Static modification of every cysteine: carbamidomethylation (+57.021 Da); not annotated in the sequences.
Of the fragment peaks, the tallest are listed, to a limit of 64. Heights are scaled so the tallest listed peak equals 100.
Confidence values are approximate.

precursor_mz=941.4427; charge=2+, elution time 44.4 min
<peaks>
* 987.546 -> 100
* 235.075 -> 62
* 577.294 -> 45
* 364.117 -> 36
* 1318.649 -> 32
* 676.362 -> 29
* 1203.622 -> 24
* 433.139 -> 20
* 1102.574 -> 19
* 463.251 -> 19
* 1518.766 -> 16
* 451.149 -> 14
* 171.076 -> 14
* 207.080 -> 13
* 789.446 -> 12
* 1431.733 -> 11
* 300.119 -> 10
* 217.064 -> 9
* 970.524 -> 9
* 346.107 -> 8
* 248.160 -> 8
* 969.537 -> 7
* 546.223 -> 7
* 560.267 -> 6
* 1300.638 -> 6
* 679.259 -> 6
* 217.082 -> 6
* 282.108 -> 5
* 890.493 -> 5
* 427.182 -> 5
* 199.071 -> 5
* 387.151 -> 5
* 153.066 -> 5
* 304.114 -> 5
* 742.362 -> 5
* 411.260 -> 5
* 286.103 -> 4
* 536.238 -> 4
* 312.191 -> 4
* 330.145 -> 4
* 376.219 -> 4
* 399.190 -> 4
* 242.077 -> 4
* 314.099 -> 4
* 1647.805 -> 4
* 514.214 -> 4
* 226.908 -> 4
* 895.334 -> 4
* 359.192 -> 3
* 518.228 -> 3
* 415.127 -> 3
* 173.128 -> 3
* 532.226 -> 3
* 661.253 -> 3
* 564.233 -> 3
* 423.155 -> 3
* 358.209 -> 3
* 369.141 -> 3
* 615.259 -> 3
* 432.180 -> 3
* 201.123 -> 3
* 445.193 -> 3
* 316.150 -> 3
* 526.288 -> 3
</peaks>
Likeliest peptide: M[+15.9949]SESLDTDPTLVNSQTK [0.99]
PTMs: oxidation on M1; Monoisotopic mass: 1880.8673 Da; Precursor error: +1.9 ppm; Explained intensity: 91%; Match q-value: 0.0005; Neutral mass: 1880.871 Da; Order taken from the database: M1-S2, T16-K17
Peak identities: {"y9": 987.546, "b2": 235.075, "y5": 577.294, "b3": 364.117, "y12": 1318.649, "y6": 676.362, "y11": 1203.622, "b4-H2O": 433.139, "y10": 1102.574, "y4": 463.251, "y14": 1518.766, "b4": 451.149, "b2-CH4SO": 171.076, "a2": 207.080, "y7": 789.446, "y13": 1431.733, "b3-CH4SO": 300.119, "b2-H2O": 217.064, "y9-NH3": 970.524, "b3-H2O": 346.107, "y2": 248.160, "y9-H2O": 969.537, "b5-H2O": 546.223, "y5-NH3": 560.267, "y12-H2O": 1300.638, "b6": 679.259, "int(SE)": 217.082, "y8": 890.493, "int(SE-H2O)": 199.071, "b4-CH4SO": 387.151, "int(SES)": 304.114, "int(PTLV)": 411.260, "int(SES-H2O)": 286.103, "a5": 536.238, "int(PTL)": 312.191, "y3": 376.219, "y15": 1647.805, "b8": 895.334, "y3-NH3": 359.192, "int(SL-CO)": 173.128, "b6-H2O": 661.253, "b5": 564.233, "a4": 423.155, "y3-H2O": 358.209, "b6-CH4SO": 615.259, "int(SL)": 201.123, "int(ESLD)": 445.193, "int(SLD)": 316.150}

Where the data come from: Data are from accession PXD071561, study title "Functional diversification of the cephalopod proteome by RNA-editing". The sample analysed here came from Doryteuthis pealeii. Multi-protease digestion; acetyl-lysine, ADP-ribosylation remnant (snake venom phosphodiesterase) and ubiquitin remnant enrichments with matching abundance runs; LC-MS/MS on an Orbitrap Exploris 480. Protein digestion was performed with trypsin. Fragmentation: HCD; instrument: Orbitrap Exploris 480.